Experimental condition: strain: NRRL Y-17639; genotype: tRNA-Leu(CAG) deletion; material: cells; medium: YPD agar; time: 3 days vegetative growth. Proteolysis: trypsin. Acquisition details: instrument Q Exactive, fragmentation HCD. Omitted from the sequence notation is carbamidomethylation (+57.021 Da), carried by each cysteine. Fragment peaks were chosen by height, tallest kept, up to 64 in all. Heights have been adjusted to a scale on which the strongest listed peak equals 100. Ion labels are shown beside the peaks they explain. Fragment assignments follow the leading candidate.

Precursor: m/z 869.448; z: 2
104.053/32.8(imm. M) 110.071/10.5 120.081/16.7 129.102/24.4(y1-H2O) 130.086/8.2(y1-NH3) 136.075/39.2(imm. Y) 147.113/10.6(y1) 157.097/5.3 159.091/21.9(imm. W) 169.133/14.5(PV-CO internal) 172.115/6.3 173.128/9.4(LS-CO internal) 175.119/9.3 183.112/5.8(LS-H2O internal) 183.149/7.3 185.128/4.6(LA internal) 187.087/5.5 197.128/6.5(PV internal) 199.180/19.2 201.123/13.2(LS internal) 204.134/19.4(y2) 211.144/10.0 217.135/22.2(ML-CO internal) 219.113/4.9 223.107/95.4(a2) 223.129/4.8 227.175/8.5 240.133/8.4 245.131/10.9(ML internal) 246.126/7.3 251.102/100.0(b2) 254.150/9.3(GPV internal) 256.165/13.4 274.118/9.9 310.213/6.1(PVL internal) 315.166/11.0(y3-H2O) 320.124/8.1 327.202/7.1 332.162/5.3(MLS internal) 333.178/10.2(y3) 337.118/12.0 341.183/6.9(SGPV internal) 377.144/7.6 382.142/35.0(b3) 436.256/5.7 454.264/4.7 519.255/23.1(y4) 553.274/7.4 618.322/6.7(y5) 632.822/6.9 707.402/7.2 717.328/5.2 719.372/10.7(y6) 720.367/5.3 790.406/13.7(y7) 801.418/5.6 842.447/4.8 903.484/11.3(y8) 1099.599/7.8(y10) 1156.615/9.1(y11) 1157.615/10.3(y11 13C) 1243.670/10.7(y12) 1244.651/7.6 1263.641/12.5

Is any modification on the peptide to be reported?
No.

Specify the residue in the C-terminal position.
It is lysine (K).

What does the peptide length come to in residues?
It has 16 residues.

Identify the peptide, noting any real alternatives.
SYMLSGPVLATVWEGK
Est. probability: 0.99

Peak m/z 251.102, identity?
The m/z 251.102 peak is b2, meaning the first 2 residues (SY), charge 1+.